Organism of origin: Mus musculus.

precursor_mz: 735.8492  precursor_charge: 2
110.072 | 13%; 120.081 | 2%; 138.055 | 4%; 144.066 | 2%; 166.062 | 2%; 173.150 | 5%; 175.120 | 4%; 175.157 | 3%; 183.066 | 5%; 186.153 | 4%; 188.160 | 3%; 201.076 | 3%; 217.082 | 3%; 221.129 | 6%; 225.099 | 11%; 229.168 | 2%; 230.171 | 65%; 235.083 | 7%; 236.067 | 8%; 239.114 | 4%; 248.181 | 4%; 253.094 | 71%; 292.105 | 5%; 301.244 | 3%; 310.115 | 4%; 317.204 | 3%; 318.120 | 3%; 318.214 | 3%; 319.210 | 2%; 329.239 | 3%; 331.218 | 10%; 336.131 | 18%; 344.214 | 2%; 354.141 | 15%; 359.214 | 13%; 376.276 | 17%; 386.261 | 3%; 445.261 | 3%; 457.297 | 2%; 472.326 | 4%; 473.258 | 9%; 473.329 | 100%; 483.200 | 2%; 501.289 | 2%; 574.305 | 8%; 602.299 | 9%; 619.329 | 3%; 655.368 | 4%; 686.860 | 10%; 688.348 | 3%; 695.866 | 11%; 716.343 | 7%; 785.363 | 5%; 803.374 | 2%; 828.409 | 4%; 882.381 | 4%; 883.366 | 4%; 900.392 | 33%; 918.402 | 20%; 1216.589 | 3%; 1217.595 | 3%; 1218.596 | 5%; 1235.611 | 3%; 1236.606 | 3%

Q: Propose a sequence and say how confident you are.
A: (tmt)-ENENS(ph)DPK(tmt)
Estimated confidence: confident

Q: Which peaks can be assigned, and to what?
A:
  230.171 intact tag
  331.218 a1
  359.214 b1
  376.276 y1
  445.261 a2
  473.258 b2
  473.329 y2
  574.305 a3
  602.299 b3
  686.860 precursor-H3PO4(2+)
  688.348 a4
  716.343 b4
  785.363 b5-H3PO4
  900.392 b6-H3PO4

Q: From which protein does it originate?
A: Centrosomal protein of 164 kDa (Cep164, Q5DU05), residues 314 to 321.

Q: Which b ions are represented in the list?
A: b1, b2, b3 and b4.

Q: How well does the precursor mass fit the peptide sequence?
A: theoretical_mz=735.8475; error=+2.3 ppm.

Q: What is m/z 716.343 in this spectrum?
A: The m/z 716.343 peak is b4, meaning the first 4 residues (ENEN), charge 1+.